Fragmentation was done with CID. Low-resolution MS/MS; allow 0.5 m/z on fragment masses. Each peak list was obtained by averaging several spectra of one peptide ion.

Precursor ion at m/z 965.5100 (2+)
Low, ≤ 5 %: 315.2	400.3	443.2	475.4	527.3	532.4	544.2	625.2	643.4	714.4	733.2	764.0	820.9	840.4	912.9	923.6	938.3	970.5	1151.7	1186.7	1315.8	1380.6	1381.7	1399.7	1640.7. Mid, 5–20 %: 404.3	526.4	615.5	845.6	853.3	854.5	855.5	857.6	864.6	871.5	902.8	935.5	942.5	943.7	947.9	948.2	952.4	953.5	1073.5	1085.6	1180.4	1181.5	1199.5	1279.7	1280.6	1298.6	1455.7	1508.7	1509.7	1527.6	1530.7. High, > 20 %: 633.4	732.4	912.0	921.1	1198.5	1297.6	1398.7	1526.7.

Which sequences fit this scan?
QASITNELIDIVTGANSLA
Certainty: 99%

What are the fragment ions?
* 404.3 = y4
* 475.4 = y5
* 532.4 = y6
* 633.4 = y7
* 732.4 = y8
* 845.6 = y9
* 1073.5 = y11
* 1186.7 = y12
* 1315.8 = y13
* 1530.7 = y15
* 400.3 = b4
* 970.5 = b9
* 1085.6 = b10
* 1198.5 = b11
* 1297.6 = b12
* 1398.7 = b13
* 1455.7 = b14
* 1526.7 = b15
* 1640.7 = b16
* 714.4 = y8-H2O
* 840.4 = b8-NH3
* 952.4 = b9-H2O
* 1180.4 = b11-H2O
* 1279.7 = b12-H2O
* 1380.6 = b13-H2O
* 1508.7 = b15-H2O
* 1199.5 = b11+i
* 1298.6 = b12+i
* 1399.7 = b13+i
* 1527.6 = b15+i

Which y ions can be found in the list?
y4, y5, y6, y7, y8, y9, y11, y12, y13 and y15.

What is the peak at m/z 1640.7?
The peak at m/z 1640.7 is b16: the first 16 residues (QASITNELIDIVTGAN), charge 1+.